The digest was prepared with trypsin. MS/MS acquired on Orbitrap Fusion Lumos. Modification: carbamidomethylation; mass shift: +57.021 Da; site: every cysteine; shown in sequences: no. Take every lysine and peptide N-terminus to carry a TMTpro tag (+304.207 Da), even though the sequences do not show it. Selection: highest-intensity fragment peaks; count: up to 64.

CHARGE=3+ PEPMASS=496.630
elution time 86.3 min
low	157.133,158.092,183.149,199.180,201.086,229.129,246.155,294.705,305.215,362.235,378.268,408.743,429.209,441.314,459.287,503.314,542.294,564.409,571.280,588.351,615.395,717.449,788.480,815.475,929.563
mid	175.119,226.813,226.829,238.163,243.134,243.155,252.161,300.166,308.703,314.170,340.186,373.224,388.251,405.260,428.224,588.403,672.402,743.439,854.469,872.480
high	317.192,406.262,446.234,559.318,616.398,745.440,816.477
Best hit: TPIEAIIEAAR 99%
Formula: C60[13C]7H115N15[15N]2O20 | Calculated monoisotopic mass: 1486.8680 Da | Intensity explained: 80% | Backbone bonds with an ion: 10 of 10 | Observed mass: 1486.868 Da | Order taken from the database: none
Marked peaks: 406.26 is b1, 559.32 is y5, 446.23 is y4, 616.40 is b3, 745.44 is b4, 816.48 is b5, 317.19 is y3, 743.44 is y7, 672.40 is y6, 872.48 is y8, 175.12 is y1, 588.40 is a3, 854.47 is y8-H2O, 300.17 is y3-NH3, 340.19 is internal PIE, 428.22 is y4-H2O, 314.17 is internal IEA, 243.13 is internal IE, 378.27 is a1, 246.16 is y2, 305.22 is intact tag, 201.09 is internal EA, 929.56 is b6, 158.09 is y1-NH3, 229.13 is y2-NH3, 429.21 is y4-NH3, 717.45 is a4, 503.31 is b2, 788.48 is a5, 542.29 is y5-NH3